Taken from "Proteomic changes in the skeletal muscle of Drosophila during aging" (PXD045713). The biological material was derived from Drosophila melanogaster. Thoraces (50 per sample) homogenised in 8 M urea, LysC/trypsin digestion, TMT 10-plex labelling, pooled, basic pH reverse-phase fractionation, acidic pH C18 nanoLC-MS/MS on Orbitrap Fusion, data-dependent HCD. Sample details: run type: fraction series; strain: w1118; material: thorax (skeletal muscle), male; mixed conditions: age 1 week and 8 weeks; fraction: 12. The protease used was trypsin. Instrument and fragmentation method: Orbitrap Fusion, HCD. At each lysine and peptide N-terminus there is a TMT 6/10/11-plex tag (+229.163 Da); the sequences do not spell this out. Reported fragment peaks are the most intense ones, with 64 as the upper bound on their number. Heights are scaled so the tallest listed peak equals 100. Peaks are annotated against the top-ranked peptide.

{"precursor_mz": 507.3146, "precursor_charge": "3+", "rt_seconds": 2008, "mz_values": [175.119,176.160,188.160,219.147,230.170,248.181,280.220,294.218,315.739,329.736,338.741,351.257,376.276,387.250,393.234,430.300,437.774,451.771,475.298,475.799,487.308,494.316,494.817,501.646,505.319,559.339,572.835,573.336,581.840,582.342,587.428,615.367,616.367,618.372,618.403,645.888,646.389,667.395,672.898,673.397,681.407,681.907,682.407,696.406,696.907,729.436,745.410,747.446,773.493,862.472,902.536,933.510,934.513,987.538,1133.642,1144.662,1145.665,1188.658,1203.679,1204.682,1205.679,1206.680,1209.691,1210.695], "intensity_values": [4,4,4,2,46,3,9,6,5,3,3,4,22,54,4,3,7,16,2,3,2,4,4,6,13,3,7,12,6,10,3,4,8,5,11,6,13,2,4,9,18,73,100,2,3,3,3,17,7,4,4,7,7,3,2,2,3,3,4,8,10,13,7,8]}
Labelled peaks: y1 (376.276) | y2 (505.319) | y3 (618.403) | y4 (747.446) | y5 (862.472) | y6 (933.510) | b1 (587.428) | b1++ (294.218) | b2++ (329.736) | b3 (773.493) | b3++ (387.250) | b4 (902.536) | b4++ (451.771) | b6 (1144.662) | b6++ (572.835) | y2-H2O (487.308) | y4-H2O (729.436) | cleaved tag (230.170) | y6 13C (934.513) | b6 13C (1145.665)
Leading candidate: KADELEK
Estimated probability: 0.99
Modifications: only the fixed ones; Calculated monoisotopic mass: 1518.9226 Da; Intensity explained: 37%; Backbone bonds with an ion: 6 of 6; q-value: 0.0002; Protein match: ATP-binding cassette sub-family F member 1 (Dmel\CG1703, Q9VYW4); Measured neutral mass: 1518.922 Da; Order taken from the database: none